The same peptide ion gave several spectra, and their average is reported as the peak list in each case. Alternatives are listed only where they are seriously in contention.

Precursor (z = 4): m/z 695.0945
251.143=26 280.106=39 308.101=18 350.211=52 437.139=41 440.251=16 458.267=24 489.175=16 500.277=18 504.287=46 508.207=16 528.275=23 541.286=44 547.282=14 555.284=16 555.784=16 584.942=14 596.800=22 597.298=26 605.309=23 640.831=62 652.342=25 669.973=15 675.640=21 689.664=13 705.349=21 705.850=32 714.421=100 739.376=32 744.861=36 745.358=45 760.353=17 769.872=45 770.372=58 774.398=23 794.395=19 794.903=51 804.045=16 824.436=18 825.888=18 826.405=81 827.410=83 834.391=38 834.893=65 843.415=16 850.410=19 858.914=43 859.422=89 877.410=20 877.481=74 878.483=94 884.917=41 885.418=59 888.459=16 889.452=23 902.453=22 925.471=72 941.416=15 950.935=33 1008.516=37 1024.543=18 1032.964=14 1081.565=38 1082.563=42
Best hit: IHVPGPLYMTEEEAQ(+0.98)GVVSSGHSVPR - confident, 99%
Modified residues: deamidation on Q15; Chemical formula: C121H189N33O40S; Order not fixed by the main ion series: I1-H2, P4-G5, P6-L7, E13-Q15, G21-H22, S23-R26
Fragment matches: y4 458.267, y6 652.342, y7 739.376, y8 826.405, y9 925.471, y10 1024.543, y11 1081.565, y11 2+ 541.286, y14 2+ 705.850, y15 2+ 770.372, y16 2+ 834.893, y17 2+ 885.418, y18 2+ 950.935, b2 251.143, b3 350.211, b5 504.287, b7 714.421, b8 877.481, b9 1008.516, b10 2+ 555.284, b16 2+ 877.410, y4-H2O 440.251, y12-H2O 2+ 596.800, y12-NH3 2+ 597.298, y16-H2O 2+ 825.888, TEEE internal 489.175, PGPLY internal 528.275, b10 2+ 13C 555.784, y8 13C 827.410, y11 13C 1082.563

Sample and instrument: The sample originates from Zea mays. Note that fragmentation was by CID.